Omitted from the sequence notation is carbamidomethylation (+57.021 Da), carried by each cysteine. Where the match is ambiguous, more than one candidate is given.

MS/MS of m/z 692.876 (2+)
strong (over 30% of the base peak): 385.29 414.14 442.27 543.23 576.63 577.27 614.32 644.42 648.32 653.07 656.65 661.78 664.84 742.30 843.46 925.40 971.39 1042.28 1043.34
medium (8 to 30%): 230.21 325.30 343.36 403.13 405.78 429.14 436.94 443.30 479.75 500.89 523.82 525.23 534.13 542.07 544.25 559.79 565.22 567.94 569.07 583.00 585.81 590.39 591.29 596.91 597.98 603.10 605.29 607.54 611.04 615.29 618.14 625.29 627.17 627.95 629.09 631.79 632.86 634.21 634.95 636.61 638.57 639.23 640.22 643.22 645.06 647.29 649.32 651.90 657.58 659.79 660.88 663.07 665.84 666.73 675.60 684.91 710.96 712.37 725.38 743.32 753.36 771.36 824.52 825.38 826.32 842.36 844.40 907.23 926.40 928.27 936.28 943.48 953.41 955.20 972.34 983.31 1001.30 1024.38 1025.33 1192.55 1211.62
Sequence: ITQAQTQATGPLR
Confidence: very strong
Modified residues: none | Chemical formula: C58H101N19O20 | Explained intensity: 39% | Backbone bonds with an ion: 8 of 12 | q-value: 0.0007 | Taxon: Pseudomonas putida | Measured neutral mass: 1383.737 Da
Explained peaks: y4+ = 442.27, y5+ = 543.23, y7+ = 742.30, y8+ = 843.46, b9-H2O+ = 925.40, y6+ = 614.32, y3+ = 385.29, y10+ = 1042.28, b4+ = 414.14, y9+ = 971.39, b6+ = 643.22, y4+ iso1 = 443.30, b8+ = 842.36, b7+ = 771.36, y5+ iso1 = 544.25, b6-H2O+ = 625.29, y8+ iso1 = 844.40, b5+ = 542.07, b5-NH3+ or y5-H2O+ = 525.23, b7-H2O+ = 753.36, y9+ iso1 = 972.34, y6+ iso1 = 615.29, b10-NH3+ = 983.31, y7+ iso1 = 743.32, b8-NH3+ or y8-H2O+ = 825.38, b9+ = 943.48, b12-H2O+ = 1192.55

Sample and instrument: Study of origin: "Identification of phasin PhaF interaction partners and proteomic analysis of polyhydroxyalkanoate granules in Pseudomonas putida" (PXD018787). This one is from Pseudomonas putida KT2440. The sample: strain: KT2440; material: PHA granules; medium: M63 nitrogen-limited minimal medium with 15 mM sodium octanoate; time: 24 hours; extract: glycerol gradient granule isolation. The digest was prepared with trypsin. Mass spectrometer LTQ Orbitrap Velos, fragmentation CID. Low-resolution MS/MS; allow 0.5 m/z on fragment masses.